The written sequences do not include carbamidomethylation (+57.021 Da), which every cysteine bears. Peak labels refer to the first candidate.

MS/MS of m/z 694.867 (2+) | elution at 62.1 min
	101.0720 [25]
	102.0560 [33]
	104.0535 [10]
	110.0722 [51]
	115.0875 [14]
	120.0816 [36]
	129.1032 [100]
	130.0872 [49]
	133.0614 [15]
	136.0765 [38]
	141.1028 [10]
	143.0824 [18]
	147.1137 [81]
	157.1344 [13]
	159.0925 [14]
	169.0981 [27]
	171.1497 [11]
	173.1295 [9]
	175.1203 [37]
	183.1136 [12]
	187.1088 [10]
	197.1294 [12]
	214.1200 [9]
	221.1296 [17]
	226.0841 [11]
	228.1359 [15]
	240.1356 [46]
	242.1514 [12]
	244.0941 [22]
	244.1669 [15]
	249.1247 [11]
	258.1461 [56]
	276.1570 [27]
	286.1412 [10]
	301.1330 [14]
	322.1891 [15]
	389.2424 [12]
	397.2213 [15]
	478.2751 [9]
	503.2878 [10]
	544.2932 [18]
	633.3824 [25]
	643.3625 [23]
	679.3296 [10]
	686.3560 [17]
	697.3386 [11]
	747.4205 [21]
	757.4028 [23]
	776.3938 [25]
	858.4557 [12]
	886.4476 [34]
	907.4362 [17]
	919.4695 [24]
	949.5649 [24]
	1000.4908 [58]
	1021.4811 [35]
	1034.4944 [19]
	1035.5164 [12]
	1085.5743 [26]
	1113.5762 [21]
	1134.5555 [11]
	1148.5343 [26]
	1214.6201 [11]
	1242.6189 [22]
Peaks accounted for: 147.1137 = y(1) +K, 276.1570 = y(2) +E, 389.2424 = y(3) +I, 258.1461 = b(3) +SIG, 1000.4908 = b(9), 1113.5762 = b(10) +I, 1242.6189 = b(11) +E, 129.1032 = y(1)-H2O, 130.0872 = y(1)-NH3, 183.1136 = b(2)-H2O, 240.1356 = b(3)-H2O, 173.1295 = a(2), 1085.5743 = a(10), 1214.6201 = a(11), 686.3560 = p-NH3 2+, 101.0720 = Q immonium, 102.0560 = E immonium, 110.0722 = H immonium, 136.0765 = Y immonium
Putative peptide: SIGHYVNQTIEK [90%]
Modified residues: none; Formula: C61H97N17O20; Theoretical neutral mass: 1387.7096 Da; Share of listed intensity explained: 47%; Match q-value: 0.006; Source protein: F-box domain-containing protein (CAALFM_C704240CA, A0A1D8PRJ8); Species: Candida albicans

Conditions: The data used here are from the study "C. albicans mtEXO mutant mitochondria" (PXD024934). Sample species: Candida albicans. The peptides come from proteins digested with trypsin. MS instrument: LTQ Orbitrap Elite | fragmentation: HCD.